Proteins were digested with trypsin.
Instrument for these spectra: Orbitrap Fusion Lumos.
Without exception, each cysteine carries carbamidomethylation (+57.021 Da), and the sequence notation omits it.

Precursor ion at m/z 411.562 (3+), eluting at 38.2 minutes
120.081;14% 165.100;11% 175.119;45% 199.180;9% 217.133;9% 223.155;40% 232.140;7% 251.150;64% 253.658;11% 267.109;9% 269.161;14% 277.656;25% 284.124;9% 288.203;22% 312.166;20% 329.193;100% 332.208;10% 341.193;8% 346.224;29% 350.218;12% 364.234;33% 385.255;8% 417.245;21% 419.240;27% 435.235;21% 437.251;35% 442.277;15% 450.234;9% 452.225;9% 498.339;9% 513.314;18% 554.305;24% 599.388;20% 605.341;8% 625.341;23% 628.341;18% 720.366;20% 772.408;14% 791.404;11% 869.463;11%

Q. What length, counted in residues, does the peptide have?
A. It contains 12 residues.

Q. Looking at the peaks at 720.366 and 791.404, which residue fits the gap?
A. The distance between the peaks is 71.038, which fits the residue mass of alanine (A), 71.037.

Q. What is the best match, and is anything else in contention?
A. HLVSPADALPGR 99%

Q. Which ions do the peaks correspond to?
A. y3^2+ at 165.100 | y1 at 175.119 | a2 at 223.155 | y2 at 232.140 | b2 at 251.150 | int PAD at 284.124 | y3-NH3 at 312.166 | y3 at 329.193 | b3-H2O at 332.208 | b3 at 350.218 | b4-H2O at 419.240 | b4 at 437.251 | y4 at 442.277 | y5 at 513.314 | b6 at 605.341 | y6 at 628.341 | b7 at 720.366 | b8 at 791.404

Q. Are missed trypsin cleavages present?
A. Missed cleavages: none.

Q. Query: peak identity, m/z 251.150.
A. m/z 251.150: b2, the first 2 residues (HL), charge 1+.

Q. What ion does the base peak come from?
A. The peak at m/z 329.193 is assigned to y3, which represents the last 3 residues (PGR), charge 1+.

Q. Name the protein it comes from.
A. Peptide methionine sulfoxide reductase MsrA (msrA, Q8XCG3), residues 8 to 19.